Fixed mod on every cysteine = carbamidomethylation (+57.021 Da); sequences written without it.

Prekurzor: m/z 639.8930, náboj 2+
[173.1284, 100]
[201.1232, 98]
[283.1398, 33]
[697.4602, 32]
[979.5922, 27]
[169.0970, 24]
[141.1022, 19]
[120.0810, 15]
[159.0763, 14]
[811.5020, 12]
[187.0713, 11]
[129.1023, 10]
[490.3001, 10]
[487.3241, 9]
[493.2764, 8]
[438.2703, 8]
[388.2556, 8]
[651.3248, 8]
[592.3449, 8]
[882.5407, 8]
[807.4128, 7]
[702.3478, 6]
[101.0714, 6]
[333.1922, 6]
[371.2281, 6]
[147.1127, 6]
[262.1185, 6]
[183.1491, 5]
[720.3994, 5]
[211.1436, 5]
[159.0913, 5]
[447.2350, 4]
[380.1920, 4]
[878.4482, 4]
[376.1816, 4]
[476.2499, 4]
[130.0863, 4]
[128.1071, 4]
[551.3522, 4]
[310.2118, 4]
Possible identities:
* TVVPANPLVQLK (high, 99%)
PTMs: none; Mass error: +0.6 ppm; Cleavages seen: 8 of 11; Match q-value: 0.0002; From protein: Geranylgeranyl reductase (Synpcc7942_0385, Q31RA2); Measured neutral mass: 1277.771 Da; Order not fixed by the main ion series: T1-V2, P7-L8, Q10-L11
Peaks accounted for:
ion	m/z
Q immonium	101.0714
y1-H2O	129.1023
y1-NH3	130.0863
internal PA-CO	141.1022
y1	147.1127
internal PA	169.0970
a2	173.1284
internal PL-CO	183.1491
b2	201.1232
internal PL	211.1436
internal PAN	283.1398
internal PLV	310.2118
y3-NH3	371.2281
internal PANP	380.1920
y3	388.2556
internal PLVQ	438.2703
y4	487.3241
y9 2+	490.3001
internal PANPL	493.2764
internal PLVQL	551.3522
internal PANPLV	592.3449
y6	697.4602
y7	811.5020
y8	882.5407
y9	979.5922
Apparently also in the isolation window: DADTAGVGFNWK [z=2] - b2 187.0713, y2 333.1922, y3 447.2350, y5 651.3248, y7 807.4128, y8 878.4482

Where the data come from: Species sampled: Synechococcus elongatus PCC 7942 = FACHB-805. Recorded for this sample: strain: PCC 7942; material: isolated thylakoid membranes; genotype: wild type; medium: BG11; treatment: growth light (40 µmol photons m-2 s-1); time: 14 days. The digest was prepared with trypsin. Instrument of acquisition: Q Exactive.